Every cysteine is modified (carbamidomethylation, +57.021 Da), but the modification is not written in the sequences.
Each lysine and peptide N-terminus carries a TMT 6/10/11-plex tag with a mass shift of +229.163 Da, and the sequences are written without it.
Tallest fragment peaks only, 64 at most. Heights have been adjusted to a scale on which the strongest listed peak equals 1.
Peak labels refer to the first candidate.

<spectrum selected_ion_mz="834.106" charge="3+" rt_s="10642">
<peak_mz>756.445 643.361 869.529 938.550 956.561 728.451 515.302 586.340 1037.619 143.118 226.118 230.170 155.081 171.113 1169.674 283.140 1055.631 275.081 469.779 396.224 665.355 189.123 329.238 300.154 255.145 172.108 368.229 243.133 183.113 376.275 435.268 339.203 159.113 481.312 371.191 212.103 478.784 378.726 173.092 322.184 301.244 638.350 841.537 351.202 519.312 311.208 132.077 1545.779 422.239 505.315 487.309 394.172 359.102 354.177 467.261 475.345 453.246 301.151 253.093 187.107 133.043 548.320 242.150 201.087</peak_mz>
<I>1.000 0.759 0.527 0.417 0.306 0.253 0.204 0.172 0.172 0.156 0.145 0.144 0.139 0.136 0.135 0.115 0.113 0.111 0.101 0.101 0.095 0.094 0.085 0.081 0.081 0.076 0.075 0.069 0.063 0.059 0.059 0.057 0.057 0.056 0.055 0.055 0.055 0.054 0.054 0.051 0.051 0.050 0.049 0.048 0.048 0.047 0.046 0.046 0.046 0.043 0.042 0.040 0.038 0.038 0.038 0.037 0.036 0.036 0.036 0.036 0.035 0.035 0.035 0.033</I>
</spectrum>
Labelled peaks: 189.123 [y2], 329.238 [b1], 515.302 [b3], 586.340 [b4], 643.361 [b5], 756.445 [b6], 869.529 [b7], 956.561 [b8], 1055.631 [b9], 171.113 [y2-H2O], 300.154 [y3-H2O], 938.550 [b8-H2O], 1037.619 [b9-H2O], 301.244 [a1], 487.309 [a3], 728.451 [a6], 841.537 [a7], 155.081 [int GP], 159.113 [int SV-CO], 173.092 [int EA-CO], 187.107 [int SV], 201.087 [int EA], 212.103 [int GPG], 226.118 [int AGP], 242.150 [int AGL], 243.133 [int LE], 283.140 [int AGPG], 339.203 [int PGAL], 371.191 [int EAGL], 396.224 [int PGALG], 133.043 [Imm-C(cam)], 230.170 [cleaved tag]
Sequence: VGEAGLLSVDCSEAGPGALGLEAV (90%)
Elemental formula: C104[13C]4H179N26[15N]O38S | Measured neutral mass: 2499.296 Da | Cleavage: one end was not made by the enzyme | Stretches of unproven order: G2-E3, D10-E22, A23-V24

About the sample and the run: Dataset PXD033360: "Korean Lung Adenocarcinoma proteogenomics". The sample analysed here came from Homo sapiens. Enzymatic digestion was performed using trypsin. The mass spectrometer used was Q Exactive, with HCD as the fragmentation method.